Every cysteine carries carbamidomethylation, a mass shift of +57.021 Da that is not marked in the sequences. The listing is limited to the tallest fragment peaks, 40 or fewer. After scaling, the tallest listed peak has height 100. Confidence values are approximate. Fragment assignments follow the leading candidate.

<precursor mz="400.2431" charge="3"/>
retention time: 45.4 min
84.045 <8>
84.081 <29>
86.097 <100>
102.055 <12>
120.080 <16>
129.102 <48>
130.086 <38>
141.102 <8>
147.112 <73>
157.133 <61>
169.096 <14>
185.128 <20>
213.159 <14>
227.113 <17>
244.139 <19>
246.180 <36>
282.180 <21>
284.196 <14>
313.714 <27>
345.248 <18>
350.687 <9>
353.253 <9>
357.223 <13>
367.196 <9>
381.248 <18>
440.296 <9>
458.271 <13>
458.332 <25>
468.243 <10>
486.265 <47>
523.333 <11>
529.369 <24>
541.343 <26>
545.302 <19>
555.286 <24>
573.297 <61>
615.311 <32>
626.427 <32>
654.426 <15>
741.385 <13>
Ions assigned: y(1) (147.112), y(2) (246.180), y(3) (345.248), y(4) (458.332), y(5) (529.369), y(6) (626.427), y(6)++ (313.714), b(2) (244.139), b(3) (357.223), b(4) (486.265), b(5) (573.297), b(7) (741.385), y(1)-H2O (129.102), y(1)-NH3 (130.086), b(2)-NH3 (227.113), b(5)-H2O (555.286), a(4) (458.271), a(5) (545.302), int. PA-CO (141.102), int. AL-CO (157.133), int. PA (169.096), int. AL (185.128), int. LV (213.159), int. PAL (282.180), int. ALV (284.196), int. PALV (381.248), immonium E-H2O (84.045), immonium K-NH3 (84.081), immonium L/I (86.097), immonium E (102.055)
Peptide candidates:
  SRLESPALVVK (confidence 0.99)
Calculated monoisotopic mass: 1197.7081 Da; Precursor mass error: -0.5 ppm; Bonds covered: 9 of 10; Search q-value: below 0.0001; Protein: Periplakin (PPL, A0A671V0I1); Protein positions: 826-836

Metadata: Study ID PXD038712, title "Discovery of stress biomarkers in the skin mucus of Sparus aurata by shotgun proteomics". The analysed material came from Sparus aurata. The protease here was trypsin. Which instrument? Q Exactive.